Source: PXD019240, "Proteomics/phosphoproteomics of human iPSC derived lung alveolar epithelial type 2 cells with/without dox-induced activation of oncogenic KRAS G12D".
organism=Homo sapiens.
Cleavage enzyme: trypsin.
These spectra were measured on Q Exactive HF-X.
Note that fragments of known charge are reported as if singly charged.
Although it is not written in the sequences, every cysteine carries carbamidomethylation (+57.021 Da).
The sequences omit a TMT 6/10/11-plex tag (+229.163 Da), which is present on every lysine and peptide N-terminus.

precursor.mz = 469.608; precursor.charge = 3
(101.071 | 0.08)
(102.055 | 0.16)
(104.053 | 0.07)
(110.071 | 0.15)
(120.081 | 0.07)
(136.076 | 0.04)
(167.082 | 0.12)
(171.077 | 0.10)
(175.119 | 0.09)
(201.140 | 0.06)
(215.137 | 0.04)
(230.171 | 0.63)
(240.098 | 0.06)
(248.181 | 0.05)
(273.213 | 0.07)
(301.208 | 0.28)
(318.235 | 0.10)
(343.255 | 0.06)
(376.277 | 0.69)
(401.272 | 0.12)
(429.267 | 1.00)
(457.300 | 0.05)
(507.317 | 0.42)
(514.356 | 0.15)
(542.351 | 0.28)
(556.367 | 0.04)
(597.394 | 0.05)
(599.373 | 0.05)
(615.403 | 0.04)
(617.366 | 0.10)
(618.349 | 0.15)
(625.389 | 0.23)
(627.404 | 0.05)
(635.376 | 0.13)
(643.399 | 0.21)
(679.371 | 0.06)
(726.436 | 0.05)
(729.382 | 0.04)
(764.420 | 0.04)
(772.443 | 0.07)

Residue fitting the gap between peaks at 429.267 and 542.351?
Gap: 113.084 | Match: leucine or isoleucine (L/I) | Residue mass: 113.084

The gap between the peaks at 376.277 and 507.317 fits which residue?
The match is methionine (M): gap 131.040, residue mass 131.040.

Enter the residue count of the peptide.
Residues: 8.

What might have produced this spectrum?
AQLTEQMK 99%

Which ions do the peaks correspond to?
101.071 immonium Q; 102.055 immonium E; 104.053 immonium M; 215.137 int. LT; 230.171 tag ion; 273.213 a1+; 301.208 b1+; 376.277 y1+; 401.272 a2+; 429.267 b2+; 507.317 y2+; 514.356 a3+; 542.351 b3+; 615.403 a4+; 617.366 y3-H2O+; 618.349 y3-NH3+; 625.389 b4-H2O+; 635.376 y3+; 643.399 b4+; 764.420 y4+; 772.443 b5+

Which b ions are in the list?
b1, b2, b3, b4 and b5.

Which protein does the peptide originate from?
SLIT-ROBO Rho GTPase-activating protein 2 (SRGAP2, O75044), residues 26 to 33; it is shared, with other genes numbering 2.

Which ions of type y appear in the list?
y1, y2, y3 and y4.

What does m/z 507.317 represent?
Assignment for m/z 507.317: y2+, i.e. the last 2 residues (MK), charge 1+.